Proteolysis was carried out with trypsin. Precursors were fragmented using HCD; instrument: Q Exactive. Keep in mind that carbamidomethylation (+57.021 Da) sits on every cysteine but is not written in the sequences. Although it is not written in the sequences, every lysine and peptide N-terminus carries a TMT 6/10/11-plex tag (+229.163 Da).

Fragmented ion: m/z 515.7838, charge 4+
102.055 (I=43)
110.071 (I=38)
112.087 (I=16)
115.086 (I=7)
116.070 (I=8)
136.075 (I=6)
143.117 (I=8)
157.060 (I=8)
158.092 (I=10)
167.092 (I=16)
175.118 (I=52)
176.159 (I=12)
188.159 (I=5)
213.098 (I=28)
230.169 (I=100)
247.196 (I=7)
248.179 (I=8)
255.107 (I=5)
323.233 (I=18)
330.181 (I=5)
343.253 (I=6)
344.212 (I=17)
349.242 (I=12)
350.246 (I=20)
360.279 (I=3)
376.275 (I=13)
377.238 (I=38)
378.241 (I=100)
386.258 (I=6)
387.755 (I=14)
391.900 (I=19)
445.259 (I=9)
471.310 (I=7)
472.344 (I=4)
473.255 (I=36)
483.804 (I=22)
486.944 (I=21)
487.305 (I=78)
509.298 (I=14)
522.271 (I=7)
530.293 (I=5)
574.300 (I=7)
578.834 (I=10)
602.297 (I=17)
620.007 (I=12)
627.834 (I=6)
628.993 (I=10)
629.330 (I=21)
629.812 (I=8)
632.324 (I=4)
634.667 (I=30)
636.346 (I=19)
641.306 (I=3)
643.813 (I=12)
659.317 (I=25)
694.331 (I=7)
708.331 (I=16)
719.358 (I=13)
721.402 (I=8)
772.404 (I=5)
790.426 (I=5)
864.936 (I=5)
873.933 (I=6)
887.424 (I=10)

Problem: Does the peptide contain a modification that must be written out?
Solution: Modifications to report: none.

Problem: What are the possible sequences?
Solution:
* NEEGLDRNEEIKR	0.99

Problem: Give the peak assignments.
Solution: 102.055: immonium E, 112.087: immonium R-NH3, 158.092: y1-NH3+, 175.118: y1+, 230.169: tag ion, 323.233: y3++, 344.212: b1+, 387.755: y4++, 391.900: y7+++, 445.259: a2+, 473.255: b2+, 486.944: y10+++, 509.298: y6++, 522.271: b7++, 574.300: a3+, 578.834: y7-NH3++, 602.297: b3+, 636.346: y8-NH3++, 641.306: b4-H2O+, 643.813: b9++, 659.317: b4+, 708.331: b10++, 721.402: y10-NH3++, 772.404: b5+, 887.424: b6+